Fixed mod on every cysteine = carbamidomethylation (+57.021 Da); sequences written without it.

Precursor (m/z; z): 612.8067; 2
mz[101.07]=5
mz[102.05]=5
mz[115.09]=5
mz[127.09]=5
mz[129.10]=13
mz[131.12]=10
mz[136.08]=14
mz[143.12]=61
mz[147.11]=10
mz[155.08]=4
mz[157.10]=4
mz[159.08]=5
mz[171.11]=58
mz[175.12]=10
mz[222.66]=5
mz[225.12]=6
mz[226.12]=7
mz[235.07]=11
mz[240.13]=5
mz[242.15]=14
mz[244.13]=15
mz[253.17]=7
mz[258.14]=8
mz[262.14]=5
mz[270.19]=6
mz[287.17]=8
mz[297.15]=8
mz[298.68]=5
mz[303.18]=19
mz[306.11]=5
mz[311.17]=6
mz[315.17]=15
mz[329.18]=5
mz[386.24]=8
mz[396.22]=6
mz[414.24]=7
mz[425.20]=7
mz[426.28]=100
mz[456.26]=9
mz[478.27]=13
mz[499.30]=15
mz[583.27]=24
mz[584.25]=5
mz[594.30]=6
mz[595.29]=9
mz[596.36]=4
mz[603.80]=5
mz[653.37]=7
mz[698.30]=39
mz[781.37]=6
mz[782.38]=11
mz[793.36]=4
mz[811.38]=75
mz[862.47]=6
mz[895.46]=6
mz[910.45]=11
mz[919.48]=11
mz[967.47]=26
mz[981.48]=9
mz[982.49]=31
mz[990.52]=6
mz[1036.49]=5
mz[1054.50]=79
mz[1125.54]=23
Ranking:
1. VASGVIDGTYDK	firm, 99%
Precursor error: -3.7 ppm; Intensity explained: 58%; Observed mass: 1223.599 Da; Order not fixed by the main ion series: G8-T9
Marked peaks: 129.10 y1-H2O, 136.08 imm(Y), 143.12 a2, 147.11 y1, 157.10 internal GV, 159.08 internal AS, 171.11 b2, 240.13 b3-H2O, 244.13 y2-H2O, 258.14 b3, 262.14 y2, 287.17 a4, 297.15 b4-H2O, 315.17 b4, 386.24 a5, 396.22 b5-H2O, 414.24 b5, 425.20 y3, 583.27 y5, 603.80 prec-H2O^2, 698.30 y6, 793.36 y7-H2O, 811.38 y7, 910.45 y8, 967.47 y9, 1036.49 y10-H2O, 1054.50 y10, 1125.54 y11
Likely interfering peptide: IQSISTDPAYK, 2+, precursor 611.82. Ions: 242.15 b2, 329.18 b3, 478.27 y4, 781.37 y7, 981.48 y9

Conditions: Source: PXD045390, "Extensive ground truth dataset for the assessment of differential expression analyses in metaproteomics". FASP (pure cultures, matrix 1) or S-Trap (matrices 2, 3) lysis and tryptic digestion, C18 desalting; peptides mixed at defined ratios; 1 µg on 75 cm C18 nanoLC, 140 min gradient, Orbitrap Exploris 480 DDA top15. Peptides were generated by digestion with trypsin. The measurements used Orbitrap Exploris 480 as the mass spectrometer and HCD for fragmentation.